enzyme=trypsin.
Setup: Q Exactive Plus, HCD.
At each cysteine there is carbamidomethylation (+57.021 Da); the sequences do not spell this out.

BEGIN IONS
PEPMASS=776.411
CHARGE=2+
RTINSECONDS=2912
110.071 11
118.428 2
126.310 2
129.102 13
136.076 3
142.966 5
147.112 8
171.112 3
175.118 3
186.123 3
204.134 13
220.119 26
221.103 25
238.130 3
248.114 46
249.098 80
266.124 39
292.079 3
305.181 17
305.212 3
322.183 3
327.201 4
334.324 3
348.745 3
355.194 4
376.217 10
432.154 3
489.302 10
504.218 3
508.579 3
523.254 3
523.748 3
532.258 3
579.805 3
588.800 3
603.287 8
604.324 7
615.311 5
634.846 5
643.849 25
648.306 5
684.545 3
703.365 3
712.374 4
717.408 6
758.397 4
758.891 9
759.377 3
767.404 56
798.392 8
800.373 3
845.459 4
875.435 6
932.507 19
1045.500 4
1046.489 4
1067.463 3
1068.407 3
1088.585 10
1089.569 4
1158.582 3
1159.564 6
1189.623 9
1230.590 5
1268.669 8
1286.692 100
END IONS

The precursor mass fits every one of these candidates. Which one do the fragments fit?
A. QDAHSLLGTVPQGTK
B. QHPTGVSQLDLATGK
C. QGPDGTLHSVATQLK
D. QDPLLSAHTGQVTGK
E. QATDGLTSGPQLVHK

Choose B, QHPTGVSQLDLATGK.

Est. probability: 99%
Peaks accounted for: 147.112 y1, 204.134 y2, 305.181 y3, 376.217 y4, 489.302 y5, 604.324 y6, 717.408 y7, 845.459 y8, 932.507 y9, 1088.585 y11, 1189.623 y12, 1286.692 y13, 643.849 y13²⁺, 712.374 y14²⁺, 266.124 b2, 532.258 b10²⁺, 588.800 b11²⁺, 703.365 b14²⁺, 129.102 y1-H2O, 186.123 y2-H2O, 1268.669 y13-H2O, 634.846 y13-H2O²⁺, 248.114 b2-H2O, 249.098 b2-NH3, 504.218 b5-NH3, 603.287 b6-NH3, 1045.500 b10-H2O, 1046.489 b10-NH3, 523.254 b10-H2O²⁺, 523.748 b10-NH3²⁺, 1158.582 b11-H2O, 1159.564 b11-NH3, 579.805 b11-H2O²⁺, 1230.590 b12-NH3, 615.311 b12-H2O²⁺, 238.130 a2, 767.404 precursor-H2O²⁺, 355.194 internal-PTGV, 110.071 imm H